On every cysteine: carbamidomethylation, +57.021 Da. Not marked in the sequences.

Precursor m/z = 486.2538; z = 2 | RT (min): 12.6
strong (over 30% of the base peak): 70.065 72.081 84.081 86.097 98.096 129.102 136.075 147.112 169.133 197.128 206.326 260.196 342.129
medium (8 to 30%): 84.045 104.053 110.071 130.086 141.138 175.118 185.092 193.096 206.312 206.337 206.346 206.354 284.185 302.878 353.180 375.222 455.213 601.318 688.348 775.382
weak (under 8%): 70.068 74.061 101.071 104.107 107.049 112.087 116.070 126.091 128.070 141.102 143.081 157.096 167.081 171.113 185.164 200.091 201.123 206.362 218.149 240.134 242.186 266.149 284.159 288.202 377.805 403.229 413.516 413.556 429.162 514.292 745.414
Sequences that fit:
1. (+26)-VASSPEDLK (0.85)
2. anything else (0.15)
Mods: an acetaldehyde adduct on the N-terminus
Theoretical neutral mass: 970.4971 Da
Cleavages seen: 7 of 8
Protein match: Small ribosomal subunit protein mS27 (Mrps27, Q8BK72)
Location: 266-274
Protein's organism: Mus musculus
Observed mass: 970.493 Da
Residues whose order the peaks leave open: P5-E6
Matched peaks: imm. P = 70.065, imm. V = 72.081, imm. E-H2O = 84.045, imm. K-NH3 = 84.081, imm. L/I = 86.097, a1 = 98.096, b1 = 126.091, y1-H2O = 129.102, y1-NH3 = 130.086, y1 = 147.112, internal SP-CO = 157.096, internal SP-H2O = 167.081, a2 = 169.133, internal SP = 185.092, b2 = 197.128, y2-H2O = 242.186, y2 = 260.196, b3-H2O = 266.149, b3 = 284.159, internal PED = 342.129, b4-H2O = 353.180, y3 = 375.222, internal SPED = 429.162, internal PEDL = 455.213, y5 = 601.318, y6 = 688.348, y7 = 775.382

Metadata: Source species: Mus musculus. Sample conditions: genotype: wild type; treatment: IgG control pull-down. The peptides result from digestion with trypsin. Instrument: Q Exactive (fragmentation by HCD).